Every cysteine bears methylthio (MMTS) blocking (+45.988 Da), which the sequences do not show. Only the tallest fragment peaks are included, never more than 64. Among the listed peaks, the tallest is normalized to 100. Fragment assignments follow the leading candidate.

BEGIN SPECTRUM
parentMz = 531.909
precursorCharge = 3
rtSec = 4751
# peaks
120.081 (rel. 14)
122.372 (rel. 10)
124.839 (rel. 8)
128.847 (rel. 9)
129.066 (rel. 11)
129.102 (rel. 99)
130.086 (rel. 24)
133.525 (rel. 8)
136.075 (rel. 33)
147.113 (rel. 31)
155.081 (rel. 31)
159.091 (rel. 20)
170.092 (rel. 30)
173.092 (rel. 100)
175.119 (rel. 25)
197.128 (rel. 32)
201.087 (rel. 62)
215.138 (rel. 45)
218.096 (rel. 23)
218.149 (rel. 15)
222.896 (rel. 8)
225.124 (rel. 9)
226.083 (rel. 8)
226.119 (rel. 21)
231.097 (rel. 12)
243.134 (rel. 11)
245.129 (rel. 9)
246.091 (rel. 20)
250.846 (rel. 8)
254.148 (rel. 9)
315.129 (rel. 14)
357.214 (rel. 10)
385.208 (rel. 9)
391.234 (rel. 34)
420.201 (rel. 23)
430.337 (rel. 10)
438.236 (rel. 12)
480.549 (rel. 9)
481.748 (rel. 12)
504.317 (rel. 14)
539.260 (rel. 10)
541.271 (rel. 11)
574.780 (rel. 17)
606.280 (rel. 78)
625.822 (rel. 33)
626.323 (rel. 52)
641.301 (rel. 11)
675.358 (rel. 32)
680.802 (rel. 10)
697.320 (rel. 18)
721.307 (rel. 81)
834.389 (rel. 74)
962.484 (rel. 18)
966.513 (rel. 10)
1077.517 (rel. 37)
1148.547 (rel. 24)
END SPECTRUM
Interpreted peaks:
m/z 175.119: y1 +R
m/z 420.201: y3 +MN
m/z 606.280: y4 +W
m/z 721.307: y5 +D
m/z 834.389: y6 +L
m/z 962.484: y7 +K
m/z 481.748: y7++
m/z 1077.517: y8 +D
m/z 539.260: y8++
m/z 1148.547: y9 +A
m/z 574.780: y9++
m/z 697.320: y11++ +NM
m/z 201.087: b2 +AE
m/z 315.129: b3 +N
m/z 173.092: a2
m/z 218.096: int(NM-CO)
m/z 246.091: int(NM)
m/z 357.214: int(DKL)
m/z 159.091: Imm-W
Top hit: AENMADKLDWMNR [near certain]
Molecular formula: C66H104N20O22S2
Theoretical neutral mass: 1592.7075 Da
Explained intensity: 47%
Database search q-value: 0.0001
Species: Marchantia polymorpha
Measured neutral mass: 1592.705 Da
Order not shown by the fragments: A1-E2, M11-N12

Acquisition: Organism: Marchantia polymorpha. Digested with trypsin. The spectra come from Orbitrap Exploris 480, and fragmentation was by HCD.